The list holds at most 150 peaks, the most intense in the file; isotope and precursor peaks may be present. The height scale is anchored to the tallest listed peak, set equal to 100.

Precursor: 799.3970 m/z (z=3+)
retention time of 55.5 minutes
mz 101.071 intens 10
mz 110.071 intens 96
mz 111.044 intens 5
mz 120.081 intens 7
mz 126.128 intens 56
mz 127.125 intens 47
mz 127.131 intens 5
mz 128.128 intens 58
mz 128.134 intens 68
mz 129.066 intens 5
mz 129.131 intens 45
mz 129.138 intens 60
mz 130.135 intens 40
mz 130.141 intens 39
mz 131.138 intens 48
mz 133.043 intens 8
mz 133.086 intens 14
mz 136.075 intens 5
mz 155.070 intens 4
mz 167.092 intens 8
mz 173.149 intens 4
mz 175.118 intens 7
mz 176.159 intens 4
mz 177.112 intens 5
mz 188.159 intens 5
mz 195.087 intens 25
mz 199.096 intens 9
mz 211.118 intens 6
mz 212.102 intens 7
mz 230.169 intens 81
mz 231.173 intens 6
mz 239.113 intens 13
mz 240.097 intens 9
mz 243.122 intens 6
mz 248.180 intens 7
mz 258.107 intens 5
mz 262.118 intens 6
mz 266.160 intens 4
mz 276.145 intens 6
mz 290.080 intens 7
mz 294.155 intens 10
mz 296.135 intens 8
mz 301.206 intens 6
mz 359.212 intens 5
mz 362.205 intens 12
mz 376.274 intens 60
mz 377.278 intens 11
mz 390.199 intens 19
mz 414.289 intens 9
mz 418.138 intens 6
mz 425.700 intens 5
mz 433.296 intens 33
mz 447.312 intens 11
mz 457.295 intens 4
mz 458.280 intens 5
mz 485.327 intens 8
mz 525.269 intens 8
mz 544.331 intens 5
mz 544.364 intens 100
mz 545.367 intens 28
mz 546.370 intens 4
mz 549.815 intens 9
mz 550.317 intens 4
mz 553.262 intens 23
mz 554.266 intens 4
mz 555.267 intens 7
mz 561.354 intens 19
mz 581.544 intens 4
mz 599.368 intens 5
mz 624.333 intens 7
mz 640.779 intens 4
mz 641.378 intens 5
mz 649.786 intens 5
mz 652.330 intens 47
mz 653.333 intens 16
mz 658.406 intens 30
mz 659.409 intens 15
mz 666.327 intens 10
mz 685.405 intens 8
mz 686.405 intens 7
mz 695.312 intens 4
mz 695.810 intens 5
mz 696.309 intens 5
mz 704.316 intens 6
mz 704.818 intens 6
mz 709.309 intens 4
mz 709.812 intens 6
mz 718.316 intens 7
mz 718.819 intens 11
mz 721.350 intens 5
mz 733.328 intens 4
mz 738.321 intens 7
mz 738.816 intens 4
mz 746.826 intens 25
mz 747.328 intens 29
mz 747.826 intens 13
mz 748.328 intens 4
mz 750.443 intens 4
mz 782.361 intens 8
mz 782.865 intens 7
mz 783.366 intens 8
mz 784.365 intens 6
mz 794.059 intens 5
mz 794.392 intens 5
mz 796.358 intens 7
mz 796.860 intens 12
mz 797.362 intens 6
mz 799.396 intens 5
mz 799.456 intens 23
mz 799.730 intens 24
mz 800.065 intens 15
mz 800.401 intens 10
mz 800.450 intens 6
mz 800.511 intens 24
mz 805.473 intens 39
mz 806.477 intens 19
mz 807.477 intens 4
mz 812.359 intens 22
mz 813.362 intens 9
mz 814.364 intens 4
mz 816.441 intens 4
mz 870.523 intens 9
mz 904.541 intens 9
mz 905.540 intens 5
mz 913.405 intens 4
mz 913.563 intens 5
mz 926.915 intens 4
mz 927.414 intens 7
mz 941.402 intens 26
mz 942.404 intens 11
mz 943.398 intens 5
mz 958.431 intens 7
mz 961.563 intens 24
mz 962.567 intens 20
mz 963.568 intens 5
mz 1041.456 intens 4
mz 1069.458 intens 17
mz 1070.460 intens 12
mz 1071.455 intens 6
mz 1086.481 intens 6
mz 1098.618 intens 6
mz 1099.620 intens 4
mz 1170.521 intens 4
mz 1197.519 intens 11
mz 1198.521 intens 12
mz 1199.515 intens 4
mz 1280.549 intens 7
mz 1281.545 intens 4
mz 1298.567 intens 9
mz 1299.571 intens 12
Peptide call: [TMT6plex]-C[Carbamidomethyl]YVC[Carbamidomethyl]EQQTHGVFNPAK[TMT6plex], 99%
Chemical formula: C99[13C]8H164N26[15N]2O30S2; Calculated monoisotopic mass: 2395.1819 Da; Precursor error: -5.3 ppm; Bonds covered: 15 of 15; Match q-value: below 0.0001; From protein: RING finger protein 113A (Rnf113a2, Q9D7A3); Taxon: Mus musculus; Neutral mass: 2395.169 Da; Order not fixed by the main ion series: none
What each peak is:
- 101.071: imm. Q
- 110.071: imm. H
- 120.081: imm. F
- 126.128: reporter ion
- 127.125: reporter ion
- 127.131: reporter ion
- 128.128: reporter ion
- 128.134: reporter ion
- 129.131: reporter ion
- 129.138: reporter ion
- 130.135: reporter ion
- 130.141: reporter ion
- 131.138: reporter ion
- 133.043: imm. C(cam)
- 136.075: imm. Y
- 167.092: internal HG-28
- 195.087: internal HG
- 211.118: internal TH-28
- 212.102: internal NP
- 230.169: tag ion
- 231.173: tag ion+i
- 239.113: internal TH
- 240.097: internal EQ-18
- 258.107: internal EQ
- 262.118: internal FN
- 290.080: internal C[Carbamidomethyl]E
- 294.155: internal HGV
- 296.135: internal THG
- 362.205: a1
- 376.274: y1
- 377.278: y1+i
- 390.199: b1
- 418.138: internal C[Carbamidomethyl]EQ
- 447.312: y2
- 525.269: a2
- 544.364: y3
- 545.367: y3+i
- 546.370: y3+2i
- 549.815: y8(2+)
- 550.317: y8(2+)+i
- 553.262: b2
- 554.266: b2+i
- 624.333: a3
- 641.378: y4-17
- 652.330: b3
- 653.333: b3+i
- 658.406: y4
- 659.409: y4+i
- 709.309: b9-18(2+)
- 709.812: b9-18(2+)+i
- 718.316: b9(2+)
- 718.819: b9(2+)+i
- 746.826: b10(2+)
- 747.328: b10(2+)+i
- 747.826: b10(2+)+2i
- 748.328: b10(2+)+3i
- 784.365: a4
- 796.358: b11(2+)
- 796.860: b11(2+)+i
- 797.362: b11(2+)+2i
- 799.396: parent(3+)
- 805.473: y5
- 806.477: y5+i
- 807.477: y5+2i
- 812.359: b4
- 813.362: b4+i
- 814.364: b4+2i
- 904.541: y6
- 905.540: y6+i
- 913.405: a5
- 926.915: b13(2+)
- 927.414: b13(2+)+i
- 941.402: b5
- 942.404: b5+i
- 961.563: y7
- 962.567: y7+i
- 963.568: y7+2i
- 1069.458: b6
- 1070.460: b6+i
- 1071.455: b6+2i
- 1098.618: y8
- 1099.620: y8+i
- 1197.519: b7
- 1198.521: b7+i
- 1199.515: b7+2i
- 1280.549: b8-18
- 1281.545: b8-18+i
- 1298.567: b8
- 1299.571: b8+i

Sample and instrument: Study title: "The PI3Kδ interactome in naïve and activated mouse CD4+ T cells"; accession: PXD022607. This sample is of Mus musculus origin. Experimental condition: material: CD4+ T cell blasts; extract: streptavidin affinity purification; mixed: p110δ-AviTag vs control pull-down, unstimulated vs TCR-stimulated. The sample was digested using trypsin. Fragmentation by HCD; spectra measured on Q Exactive Plus.